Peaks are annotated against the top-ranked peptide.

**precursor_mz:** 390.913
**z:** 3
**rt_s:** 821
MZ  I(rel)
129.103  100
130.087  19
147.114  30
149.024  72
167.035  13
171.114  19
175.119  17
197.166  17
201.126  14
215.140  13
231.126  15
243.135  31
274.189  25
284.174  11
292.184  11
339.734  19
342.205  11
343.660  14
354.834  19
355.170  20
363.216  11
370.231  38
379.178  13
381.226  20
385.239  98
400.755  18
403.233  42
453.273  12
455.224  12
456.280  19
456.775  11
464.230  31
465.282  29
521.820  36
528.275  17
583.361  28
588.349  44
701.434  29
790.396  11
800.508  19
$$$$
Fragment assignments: 175.119 -> y1 | 274.189 -> y2 | 403.233 -> y3 | 588.349 -> y4 | 701.434 -> y5 | 800.508 -> y6 | 400.755 -> y6++ | 465.282 -> y7++ | 521.820 -> y8++ | 453.273 -> b4-NH3 | 385.239 -> prec-NH3+++ | 342.205 -> int. IEV
Putative IDs:
  KIEVIK(cam)EVR (prob. 0.90)
Mods: carbamidomethylation on K6
Share of listed intensity explained: 37%
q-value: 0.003
Measured neutral mass: 1169.717 Da
Residues whose order the peaks leave open: none

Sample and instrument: Organisms in this study: Methylocystis rosea SV97 and Methylocapsa palsarum. The sample: strain: MG08; material: cells from filter culture. Proteins were subjected to digestion with trypsin. Acquisition: HCD on Orbitrap Exploris 480.